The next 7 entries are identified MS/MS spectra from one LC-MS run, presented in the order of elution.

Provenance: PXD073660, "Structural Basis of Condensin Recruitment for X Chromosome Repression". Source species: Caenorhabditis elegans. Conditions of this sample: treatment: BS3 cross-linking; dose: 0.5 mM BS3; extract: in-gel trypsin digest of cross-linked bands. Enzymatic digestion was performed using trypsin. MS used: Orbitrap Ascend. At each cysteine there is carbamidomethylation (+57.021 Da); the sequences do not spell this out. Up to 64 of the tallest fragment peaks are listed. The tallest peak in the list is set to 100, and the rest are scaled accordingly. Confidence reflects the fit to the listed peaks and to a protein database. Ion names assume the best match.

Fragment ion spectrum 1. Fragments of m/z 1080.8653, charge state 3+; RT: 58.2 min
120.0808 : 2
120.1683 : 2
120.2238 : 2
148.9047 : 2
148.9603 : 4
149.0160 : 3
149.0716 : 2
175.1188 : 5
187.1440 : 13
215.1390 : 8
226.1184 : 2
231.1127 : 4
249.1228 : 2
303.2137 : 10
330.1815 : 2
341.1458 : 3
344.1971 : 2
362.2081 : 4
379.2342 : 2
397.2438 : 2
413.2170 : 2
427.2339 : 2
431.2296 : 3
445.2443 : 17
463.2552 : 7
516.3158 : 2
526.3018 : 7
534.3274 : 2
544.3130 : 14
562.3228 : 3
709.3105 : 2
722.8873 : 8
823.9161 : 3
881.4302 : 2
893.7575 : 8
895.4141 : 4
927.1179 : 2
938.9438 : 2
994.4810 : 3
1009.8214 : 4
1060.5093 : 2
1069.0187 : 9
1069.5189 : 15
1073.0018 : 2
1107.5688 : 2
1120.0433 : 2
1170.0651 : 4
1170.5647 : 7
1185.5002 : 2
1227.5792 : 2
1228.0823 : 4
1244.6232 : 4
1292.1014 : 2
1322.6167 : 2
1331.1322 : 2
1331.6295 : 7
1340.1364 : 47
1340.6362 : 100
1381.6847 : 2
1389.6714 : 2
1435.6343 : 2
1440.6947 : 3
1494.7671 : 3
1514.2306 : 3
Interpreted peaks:
* 175.1188 = y(1) +R
* 303.2137 = y(2) +K
* 709.3105 = y(5) +MCD
* 895.4141 = y(7) +SV
* 994.4810 = y(8) +V
* 1107.5688 = y(9) +L
* 1244.6232 = y(10) +H
* 1381.6847 = y(11) +H
* 1494.7671 = y(12) +L
* 1069.0187 = y(19)++
* 1170.0651 = y(21)++ +TT
* 1227.5792 = y(22)++ +D
* 1340.1364 = y(24)++ +PQ
* 1389.6714 = y(25)++ +V
* 215.1390 = b(2) +TI
* 362.2081 = b(3) +F
* 463.2552 = b(4) +T
* 562.3228 = b(5) +V
* 1060.5093 = y(19)-NH3++
* 1331.1322 = y(24)-H2O++
* 1331.6295 = y(24)-NH3++
* 344.1971 = b(3)-H2O
* 445.2443 = b(4)-H2O
* 544.3130 = b(5)-H2O
* 187.1440 = a(2)
* 534.3274 = a(5)
* 226.1184 = internal PQ
* 231.1127 = internal FT-H2O
* 249.1228 = internal FT
* 341.1458 = internal PQD
* 120.0808 = imm. F
* 1069.5189 = y(19)++ isotope
* 1170.5647 = y(21)++ isotope
* 1228.0823 = y(22)++ isotope
* 1340.6362 = y(24)++ isotope
Rank 1: TIFTVPQDTTPGATSNDLHHLVSVMCDKR [0.99]
Modifications: only the fixed ones; Calculated mass: 3239.5703 Da; Matched intensity: 80%; Residues the ladder does not order: T1-I2, P6-Q7, P11-D17, S23-V24, M25-D27

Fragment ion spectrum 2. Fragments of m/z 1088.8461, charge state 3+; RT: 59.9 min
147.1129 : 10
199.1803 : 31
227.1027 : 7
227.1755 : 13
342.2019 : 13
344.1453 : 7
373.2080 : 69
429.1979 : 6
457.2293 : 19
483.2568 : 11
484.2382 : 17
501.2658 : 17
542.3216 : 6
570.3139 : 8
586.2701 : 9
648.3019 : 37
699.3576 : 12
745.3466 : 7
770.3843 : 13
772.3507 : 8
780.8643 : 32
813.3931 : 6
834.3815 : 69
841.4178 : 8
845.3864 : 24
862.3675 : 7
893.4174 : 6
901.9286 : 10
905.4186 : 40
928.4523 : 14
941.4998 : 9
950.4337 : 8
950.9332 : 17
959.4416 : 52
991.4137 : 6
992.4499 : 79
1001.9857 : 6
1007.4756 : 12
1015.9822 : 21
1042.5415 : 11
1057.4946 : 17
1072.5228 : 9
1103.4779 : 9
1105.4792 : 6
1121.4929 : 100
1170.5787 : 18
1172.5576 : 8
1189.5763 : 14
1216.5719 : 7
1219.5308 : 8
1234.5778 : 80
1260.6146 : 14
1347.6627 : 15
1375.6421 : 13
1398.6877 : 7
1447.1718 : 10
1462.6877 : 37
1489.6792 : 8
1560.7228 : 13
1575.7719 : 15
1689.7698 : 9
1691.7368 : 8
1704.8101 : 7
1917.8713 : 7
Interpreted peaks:
* 147.1129 = y(1) +K
* 373.2080 = y(3) +PE
* 501.2658 = y(4) +Q
* 648.3019 = y(5) +M[Oxidation]
* 834.3815 = y(6) +W
* 905.4186 = y(7) +A
* 992.4499 = y(8) +S
* 1121.4929 = y(9) +E
* 1234.5778 = y(10) +I
* 1347.6627 = y(11) +I
* 1462.6877 = y(12) +D
* 1575.7719 = y(13) +L
* 1704.8101 = y(14) +E
* 227.1755 = b(2) +II
* 342.2019 = b(3) +D
* 457.2293 = b(4) +D
* 570.3139 = b(5) +L
* 699.3576 = b(6) +E
* 813.3931 = b(7) +N
* 941.4998 = b(8) +K
* 1042.5415 = b(9) +T
* 1189.5763 = b(10) +M[Oxidation]
* 1260.6146 = b(11) +A
* 1375.6421 = b(12) +D
* 1489.6792 = b(13) +N
* 745.3466 = b(13)++
* 1560.7228 = b(14) +A
* 780.8643 = b(14)++
* 1689.7698 = b(15) +E
* 845.3864 = b(15)++
* 901.9286 = b(16)++ +L
* 1917.8713 = b(17) +D
* 959.4416 = b(17)++
* 1015.9822 = b(18)++ +I
* 1072.5228 = b(19)++ +I
* 483.2568 = y(4)-H2O
* 484.2382 = y(4)-NH3
* 770.3843 = y(6)-CH4SO
* 841.4178 = y(7)-CH4SO
* 928.4523 = y(8)-CH4SO
* 1057.4946 = y(9)-CH4SO
* 1103.4779 = y(9)-H2O
* 1170.5787 = y(10)-CH4SO
* 1216.5719 = y(10)-H2O
* 1398.6877 = y(12)-CH4SO
* 1172.5576 = b(10)-NH3
* 772.3507 = b(14)-NH3++
* 893.4174 = b(16)-NH3++
* 950.4337 = b(17)-H2O++
* 950.9332 = b(17)-NH3++
* 1007.4756 = b(18)-NH3++
* 199.1803 = a(2)
* 542.3216 = a(5)
* 227.1027 = internal PE
* 344.1453 = internal IDD
* 429.1979 = internal AELD
Rank 1: IIDDLENKTM[Oxidation]ADNAELDIIESAWM[Oxidation]QPEK [0.99]
Modifications: oxidation on M10 and oxidation on M24; Calculated mass: 3263.5214 Da; Matched intensity: 95%; Residues the ladder does not order: P26-E27

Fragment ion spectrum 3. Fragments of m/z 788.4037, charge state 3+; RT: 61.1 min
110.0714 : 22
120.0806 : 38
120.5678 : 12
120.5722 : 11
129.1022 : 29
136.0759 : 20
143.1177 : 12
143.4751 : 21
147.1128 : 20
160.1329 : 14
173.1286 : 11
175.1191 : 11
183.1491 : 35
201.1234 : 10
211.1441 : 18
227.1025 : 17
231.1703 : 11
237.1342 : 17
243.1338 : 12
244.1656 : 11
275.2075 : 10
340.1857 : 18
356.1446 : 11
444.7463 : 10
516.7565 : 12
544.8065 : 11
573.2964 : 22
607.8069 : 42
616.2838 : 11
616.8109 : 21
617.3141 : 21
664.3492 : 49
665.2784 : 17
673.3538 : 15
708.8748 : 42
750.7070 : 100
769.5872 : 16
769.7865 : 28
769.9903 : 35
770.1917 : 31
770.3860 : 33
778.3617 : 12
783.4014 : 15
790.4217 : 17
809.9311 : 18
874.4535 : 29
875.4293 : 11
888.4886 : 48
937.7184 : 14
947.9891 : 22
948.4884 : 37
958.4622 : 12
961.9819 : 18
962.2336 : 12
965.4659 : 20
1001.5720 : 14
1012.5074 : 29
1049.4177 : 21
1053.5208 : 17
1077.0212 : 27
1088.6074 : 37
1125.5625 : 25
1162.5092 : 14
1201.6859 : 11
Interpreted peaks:
* 147.1128 = y(1) +K
* 888.4886 = y(8)
* 444.7463 = y(8)++
* 1001.5720 = y(9) +I
* 1088.6074 = y(10) +S
* 544.8065 = y(10)++
* 1201.6859 = y(11) +L
* 809.9311 = y(15)++
* 874.4535 = y(16)++ +E
* 947.9891 = y(17)++ +F
* 1012.5074 = y(18)++ +E
* 1077.0212 = y(19)++ +E
* 1125.5625 = y(20)++ +P
* 750.7070 = y(20)+++
* 211.1441 = b(2) +IP
* 340.1857 = b(3) +E
* 1049.4177 = b(9)
* 1162.5092 = b(10) +L
* 129.1022 = y(1)-H2O
* 183.1491 = a(2)
* 356.1446 = internal PEE
* 120.0806 = imm. F
* 948.4884 = y(17)++ isotope
Rank 1: IPEEFESCGLLSIVGSRLNDK [0.99]
Modifications: only the fixed ones; Calculated mass: 2362.1839 Da; Matched intensity: 45%; Residues the ladder does not order: S7-G9, V14-D20

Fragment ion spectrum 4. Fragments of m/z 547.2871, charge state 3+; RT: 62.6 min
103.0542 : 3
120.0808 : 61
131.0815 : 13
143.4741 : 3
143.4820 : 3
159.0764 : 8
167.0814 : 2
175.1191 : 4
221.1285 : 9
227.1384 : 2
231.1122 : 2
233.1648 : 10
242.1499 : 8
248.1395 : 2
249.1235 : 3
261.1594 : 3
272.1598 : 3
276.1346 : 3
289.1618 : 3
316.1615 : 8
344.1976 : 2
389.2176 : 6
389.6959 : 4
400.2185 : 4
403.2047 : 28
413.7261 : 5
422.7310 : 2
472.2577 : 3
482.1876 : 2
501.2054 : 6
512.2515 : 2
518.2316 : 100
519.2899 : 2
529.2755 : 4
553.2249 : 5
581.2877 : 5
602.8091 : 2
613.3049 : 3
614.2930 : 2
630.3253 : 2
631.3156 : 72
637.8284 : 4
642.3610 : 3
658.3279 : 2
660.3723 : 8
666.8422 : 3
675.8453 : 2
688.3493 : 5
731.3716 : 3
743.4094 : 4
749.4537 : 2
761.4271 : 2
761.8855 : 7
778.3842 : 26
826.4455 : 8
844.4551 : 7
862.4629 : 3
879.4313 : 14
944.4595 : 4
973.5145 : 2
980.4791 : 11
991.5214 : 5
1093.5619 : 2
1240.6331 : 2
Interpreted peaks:
* 175.1191 = y(1) +R
* 289.1618 = y(2) +N
* 403.2047 = y(3) +N
* 518.2316 = y(4) +D
* 631.3156 = y(5) +L
* 316.1615 = y(5)++
* 778.3842 = y(6) +F
* 389.6959 = y(6)++
* 879.4313 = y(7) +T
* 980.4791 = y(8) +T
* 1093.5619 = y(9) +L
* 1240.6331 = y(10) +F
* 159.0764 = b(2) +SA
* 272.1598 = b(3) +I
* 400.2185 = b(4) +Q
* 660.3723 = b(6) +FL
* 862.4629 = b(8) +TT
* 501.2054 = y(4)-NH3
* 613.3049 = y(5)-H2O
* 614.2930 = y(5)-NH3
* 675.8453 = y(11)-H2O++
* 529.2755 = b(5)-H2O
* 642.3610 = b(6)-H2O
* 743.4094 = b(7)-H2O
* 844.4551 = b(8)-H2O
* 991.5214 = b(9)-H2O
* 131.0815 = a(2)
* 221.1285 = internal TF-CO
* 231.1122 = internal TF-H2O
* 233.1648 = internal FL-CO
* 242.1499 = internal IQ
* 248.1395 = internal QF-CO
* 249.1235 = internal TF
* 261.1594 = internal FL
* 276.1346 = internal QF
* 389.2176 = internal IQF
* 120.0808 = imm. F
Rank 1: SAIQFLTTFLDNNR [0.99]
Modifications: none; Calculated mass: 1638.8366 Da; Matched intensity: 84%; Residues the ladder does not order: S1-A2

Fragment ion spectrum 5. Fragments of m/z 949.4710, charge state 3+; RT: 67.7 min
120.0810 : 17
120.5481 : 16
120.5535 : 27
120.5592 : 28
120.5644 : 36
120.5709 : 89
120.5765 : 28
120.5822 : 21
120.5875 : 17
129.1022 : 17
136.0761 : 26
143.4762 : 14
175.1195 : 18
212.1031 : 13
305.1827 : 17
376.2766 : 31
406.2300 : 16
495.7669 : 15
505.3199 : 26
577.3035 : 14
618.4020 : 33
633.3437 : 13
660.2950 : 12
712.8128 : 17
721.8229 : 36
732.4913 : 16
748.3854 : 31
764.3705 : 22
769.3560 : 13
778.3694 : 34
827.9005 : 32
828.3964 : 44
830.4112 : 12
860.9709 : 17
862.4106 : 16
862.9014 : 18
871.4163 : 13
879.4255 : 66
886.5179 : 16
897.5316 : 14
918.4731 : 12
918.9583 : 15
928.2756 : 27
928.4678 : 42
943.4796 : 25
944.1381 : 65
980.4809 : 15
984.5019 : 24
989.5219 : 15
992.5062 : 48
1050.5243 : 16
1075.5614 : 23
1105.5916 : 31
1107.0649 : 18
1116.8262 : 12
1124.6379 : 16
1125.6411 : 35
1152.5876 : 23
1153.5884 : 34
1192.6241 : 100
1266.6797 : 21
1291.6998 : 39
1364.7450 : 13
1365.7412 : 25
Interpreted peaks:
* 305.1827 = y(3) +SAK
* 406.2300 = y(4) +T
* 748.3854 = y(7) +NEV
* 879.4255 = y(8) +M
* 992.5062 = y(9) +L
* 1105.5916 = y(10) +L
* 1192.6241 = y(11) +S
* 1291.6998 = y(12) +V
* 1107.0649 = y(20)++
* 721.8229 = b(12)++
* 778.3694 = b(13)++ +I
* 827.9005 = b(14)++ +V
* 871.4163 = b(15)++ +S
* 984.5019 = b(17)++ +LL
* 129.1022 = y(1)-H2O
* 928.4678 = b(8)-H2O
* 712.8128 = b(12)-H2O++
* 769.3560 = b(13)-H2O++
* 862.9014 = b(15)-NH3++
* 918.9583 = b(16)-H2O++
* 943.4796 = prec-H2O+++
* 120.0810 = imm. F
* 136.0761 = imm. Y
* 828.3964 = b(14)++ isotope
Rank 1: EFDNKGVRDYAM[Oxidation]IVSLLMNEVTSAK [0.90]
Modifications: oxidation on M12; Calculated mass: 2845.3990 Da; Matched intensity: 45%; Residues the ladder does not order: E1-K5, G6-M12, N19-V21, S23-K25

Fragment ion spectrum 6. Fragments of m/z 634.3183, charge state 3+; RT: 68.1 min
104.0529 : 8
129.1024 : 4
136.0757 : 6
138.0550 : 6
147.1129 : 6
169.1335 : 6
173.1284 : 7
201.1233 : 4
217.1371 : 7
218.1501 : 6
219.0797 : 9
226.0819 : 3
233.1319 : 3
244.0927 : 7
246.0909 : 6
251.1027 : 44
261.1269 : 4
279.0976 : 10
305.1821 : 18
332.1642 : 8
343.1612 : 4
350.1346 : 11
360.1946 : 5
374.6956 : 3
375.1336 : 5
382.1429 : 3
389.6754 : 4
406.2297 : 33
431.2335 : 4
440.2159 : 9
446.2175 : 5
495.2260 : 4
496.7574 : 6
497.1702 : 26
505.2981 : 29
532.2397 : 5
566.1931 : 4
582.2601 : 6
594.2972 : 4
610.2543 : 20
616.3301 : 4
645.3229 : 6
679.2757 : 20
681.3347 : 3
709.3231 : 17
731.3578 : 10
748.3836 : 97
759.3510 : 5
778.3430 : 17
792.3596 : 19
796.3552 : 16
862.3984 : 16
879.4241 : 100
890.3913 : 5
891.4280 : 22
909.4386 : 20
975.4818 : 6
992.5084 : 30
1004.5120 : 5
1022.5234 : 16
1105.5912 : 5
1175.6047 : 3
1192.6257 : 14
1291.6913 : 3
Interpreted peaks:
* 147.1129 = y(1) +K
* 218.1501 = y(2) +A
* 305.1821 = y(3) +S
* 406.2297 = y(4) +T
* 505.2981 = y(5) +V
* 748.3836 = y(7) +NE
* 374.6956 = y(7)++
* 879.4241 = y(8) +M
* 440.2159 = y(8)++
* 992.5084 = y(9) +L
* 496.7574 = y(9)++
* 1105.5912 = y(10) +L
* 1192.6257 = y(11) +S
* 1291.6913 = y(12) +V
* 279.0976 = b(2) +DY
* 350.1346 = b(3) +A
* 497.1702 = b(4) +M[Oxidation]
* 610.2543 = b(5) +I
* 709.3231 = b(6) +V
* 796.3552 = b(7) +S
* 909.4386 = b(8) +L
* 1022.5234 = b(9) +L
* 129.1024 = y(1)-H2O
* 201.1233 = y(2)-NH3
* 616.3301 = y(6)-H2O
* 731.3578 = y(7)-NH3
* 862.3984 = y(8)-NH3
* 975.4818 = y(9)-NH3
* 1175.6047 = y(11)-NH3
* 645.3229 = b(6)-CH4SO
* 778.3430 = b(7)-H2O
* 891.4280 = b(8)-H2O
* 1004.5120 = b(9)-H2O
* 251.1027 = a(2)
* 582.2601 = a(5)
* 219.0797 = internal AM[Oxidation]
* 226.0819 = internal NE-H2O
* 233.1319 = internal M[Oxidation]I-CO
* 244.0927 = internal NE
* 246.0909 = internal MN
* 261.1269 = internal M[Oxidation]I
* 332.1642 = internal AM[Oxidation]I
* 343.1612 = internal NEV
* 360.1946 = internal M[Oxidation]IV
* 375.1336 = internal MNE
* 382.1429 = internal YAM[Oxidation]
* 431.2335 = internal AM[Oxidation]IV
* 495.2260 = internal YAM[Oxidation]I
* 104.0529 = imm. M
* 136.0757 = imm. Y
Rank 1: DYAM[Oxidation]IVSLLMNEVTSAK [0.99]
Modifications: oxidation on M4; Calculated mass: 1899.9322 Da; Matched intensity: 88%; Residues the ladder does not order: D1-Y2, N11-E12

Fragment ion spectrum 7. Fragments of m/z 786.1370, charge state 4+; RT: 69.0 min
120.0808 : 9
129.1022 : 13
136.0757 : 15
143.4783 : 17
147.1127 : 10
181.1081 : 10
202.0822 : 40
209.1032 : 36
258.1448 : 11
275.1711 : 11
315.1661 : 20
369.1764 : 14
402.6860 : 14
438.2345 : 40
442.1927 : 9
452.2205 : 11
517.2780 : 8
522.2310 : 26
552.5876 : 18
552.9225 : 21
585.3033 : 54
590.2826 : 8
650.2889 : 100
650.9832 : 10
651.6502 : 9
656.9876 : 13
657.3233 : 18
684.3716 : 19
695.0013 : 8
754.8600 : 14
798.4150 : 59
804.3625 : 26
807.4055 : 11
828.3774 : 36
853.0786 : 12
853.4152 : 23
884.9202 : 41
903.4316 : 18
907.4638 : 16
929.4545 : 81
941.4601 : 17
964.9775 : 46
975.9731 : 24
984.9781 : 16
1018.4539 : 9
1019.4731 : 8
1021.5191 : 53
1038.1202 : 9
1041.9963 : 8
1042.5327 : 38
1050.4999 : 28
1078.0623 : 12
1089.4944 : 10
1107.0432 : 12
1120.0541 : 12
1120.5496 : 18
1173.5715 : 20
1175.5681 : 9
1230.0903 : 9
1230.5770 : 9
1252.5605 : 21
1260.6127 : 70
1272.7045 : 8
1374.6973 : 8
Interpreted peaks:
* 147.1127 = y(1) +K
* 275.1711 = y(2) +Q
* 438.2345 = y(3) +Y
* 585.3033 = y(4) +F
* 684.3716 = y(5) +V
* 798.4150 = y(6) +N
* 929.4545 = y(7) +M
* 1042.5327 = y(8) +L
* 1173.5715 = y(9) +M
* 1260.6127 = y(10) +S
* 1120.0541 = y(18)++
* 209.1032 = b(2) +HA
* 522.2310 = b(5) +PTD
* 650.2889 = b(6) +Q
* 804.3625 = b(8) +PG
* 402.6860 = b(8)++
* 903.4316 = b(9) +V
* 452.2205 = b(9)++
* 1018.4539 = b(10) +D
* 1089.4944 = b(11) +A
* 1252.5605 = b(12) +Y
* 754.8600 = b(14)++ +KQ
* 828.3774 = b(15)++ +M[Oxidation]
* 552.5876 = b(15)+++
* 884.9202 = b(16)++ +L
* 590.2826 = b(16)+++
* 941.4601 = b(17)++ +I
* 984.9781 = b(18)++ +S
* 656.9876 = b(18)+++
* 1050.4999 = b(19)++ +M
* 1107.0432 = b(20)++ +L
* 853.0786 = b(23)+++ +MNV
* 129.1022 = y(1)-H2O
* 258.1448 = y(2)-NH3
* 975.9731 = b(18)-H2O++
* 181.1081 = a(2)
* 369.1764 = internal PGVD
* 442.1927 = internal PTDQ
* 517.2780 = internal KQM[Oxidation]L
* 120.0808 = imm. F
* 136.0757 = imm. Y
* 552.9225 = b(15)+++ isotope
* 657.3233 = b(18)+++ isotope
* 853.4152 = b(23)+++ isotope
* 1120.5496 = y(18)++ isotope
Rank 1: HAPTDQPGVDAYKQM[Oxidation]LISMLMNVFYQK [0.99]
Modifications: oxidation on M15; Calculated mass: 3140.5133 Da; Matched intensity: 78%; Residues the ladder does not order: H1-A2, P3-D5, P7-G8, K13-Q14